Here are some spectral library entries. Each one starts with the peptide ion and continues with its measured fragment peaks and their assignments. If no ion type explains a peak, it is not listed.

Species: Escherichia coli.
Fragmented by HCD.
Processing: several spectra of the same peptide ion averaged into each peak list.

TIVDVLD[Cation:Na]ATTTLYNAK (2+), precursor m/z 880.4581
> 129.102(19) y1-H2O
> 130.086(10) y1-NH3
> 136.076(15) Imm-Y
> 147.113(15) y1
> 187.144(100) a2
> 197.129(3) b2-H2O
> 200.140(2) y2-H2O
> 201.124(3) y2-NH3
> 215.139(47) b2
> 218.150(10) y2
> 278.114(2) internal-YN
> 314.172(4) internal-VDV
> 314.208(3) b3
> 315.167(3) y3-NH3
> 332.193(5) y3
> 411.225(2) b4-H2O
> 429.235(10) b4
> 495.257(3) y4
> 778.398(4) b7
> 1102.510(3) y10-NH3
> 1119.530(13) y10
> 1124.582(3) a11
> 1134.571(3) b11-H2O
> 1152.580(3) b11
> 1215.598(3) y11-NH3
> 1232.615(16) y11
> 1237.668(6) a12
> 1265.663(3) b12
> 1331.683(9) y12
> 1446.710(14) y13
> 1545.778(12) y14
Estimated confidence: 99%

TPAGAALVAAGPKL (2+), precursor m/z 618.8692
> 171.113(90) a2
> 199.108(71) b2
> 270.144(34) b3
> 357.251(28) y3
> 414.272(49) y4
> 485.308(37) y5
> 556.347(41) y6
> 568.347(61) y13++
> 655.417(37) y7
> 768.508(38) y8
> 839.535(70) y9
> 910.584(34) y10
> 967.594(95) y11
> 1038.632(100) y12
Estimated confidence: 99%

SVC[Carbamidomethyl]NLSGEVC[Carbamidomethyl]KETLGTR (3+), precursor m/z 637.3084
> 133.045(25) Imm-C(cam)
> 159.113(100) a2
> 175.118(42) y1
> 187.109(19) b2
> 333.192(15) y3
> 388.170(13) internal-C[Carbamidomethyl]NL
> 482.757(11) y8++
> 523.773(10) y9-NH3++
> 547.319(28) y5
> 575.278(33) y15+++
> 625.312(14) y11++
> 625.824(16) y11++ 13C
> 668.827(53) y12++
> 676.360(40) y6
> 677.353(15) y6 13C
> 725.371(23) y13++
> 782.388(14) y14++
> 804.445(25) y7
> 853.908(11) y15-NH3++
> 854.408(13) y15-NH3++ 13C
> 964.487(41) y8
> 1063.557(23) y9
> 1192.619(11) y10
> 1249.601(28) y11
> 1336.682(45) y12
Estimated confidence: 99%